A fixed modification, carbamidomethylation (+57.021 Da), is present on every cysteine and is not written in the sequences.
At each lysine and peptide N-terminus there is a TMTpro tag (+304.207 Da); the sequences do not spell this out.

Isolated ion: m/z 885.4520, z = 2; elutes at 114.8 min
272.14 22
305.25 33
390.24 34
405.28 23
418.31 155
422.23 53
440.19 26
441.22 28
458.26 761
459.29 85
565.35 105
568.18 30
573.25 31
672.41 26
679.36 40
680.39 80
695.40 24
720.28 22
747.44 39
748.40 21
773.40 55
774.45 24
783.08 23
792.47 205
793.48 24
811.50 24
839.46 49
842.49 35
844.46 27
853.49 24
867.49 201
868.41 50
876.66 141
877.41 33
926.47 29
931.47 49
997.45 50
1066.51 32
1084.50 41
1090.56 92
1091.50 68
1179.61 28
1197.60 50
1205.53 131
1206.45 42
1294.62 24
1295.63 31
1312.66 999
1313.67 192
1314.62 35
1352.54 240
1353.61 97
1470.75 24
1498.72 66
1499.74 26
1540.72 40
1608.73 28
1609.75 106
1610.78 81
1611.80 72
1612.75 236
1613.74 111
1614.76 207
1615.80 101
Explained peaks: 272.14 -> y2 +PR | 458.26 -> y3 +W | 573.25 -> y4 +D | 773.40 -> y6 +SL | 844.46 -> y7 +A | 931.47 -> y8 +S | 1205.53 -> y10 +NC | 1352.54 -> y11 +F | 418.31 -> b1 +L | 565.35 -> b2 +F | 679.36 -> b3 +N | 839.46 -> b4 +C | 926.47 -> b5 +S | 997.45 -> b6 +A | 1084.50 -> b7 +S | 1197.60 -> b8 +L | 1312.66 -> b9 +D | 1498.72 -> b10 +W | 440.19 -> y3-18 | 441.22 -> y3-17 | 1066.51 -> b7-18 | 1179.61 -> b8-18 | 1294.62 -> b9-18 | 1295.63 -> b9-17 | 390.24 -> a1 | 811.50 -> a4 | 1470.75 -> a10 | 876.66 -> precursor-18^2 | 459.29 -> y3 isotope | 774.45 -> y6 isotope | 1206.45 -> y10 isotope | 1313.67 -> b9 isotope | 1353.61 -> y11 isotope | 1499.74 -> b10 isotope
Plausible peptides:
- LFNCSASLDWPR - 99%
Modifications: only the fixed ones | Molecular formula: C73[13C]7H121N19[15N]2O22S | Theoretical neutral mass: 1768.8891 Da | Intensity explained: 64% | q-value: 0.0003 | Measured neutral mass: 1768.889 Da | Stretches of unproven order: P11-R12

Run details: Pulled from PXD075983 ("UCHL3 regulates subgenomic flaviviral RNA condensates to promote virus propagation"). This sample is of Homo sapiens origin. The digest was prepared with trypsin. The spectra come from Q Exactive HF, and fragmentation was by CID. Low-resolution MS/MS; allow 0.5 m/z on fragment masses.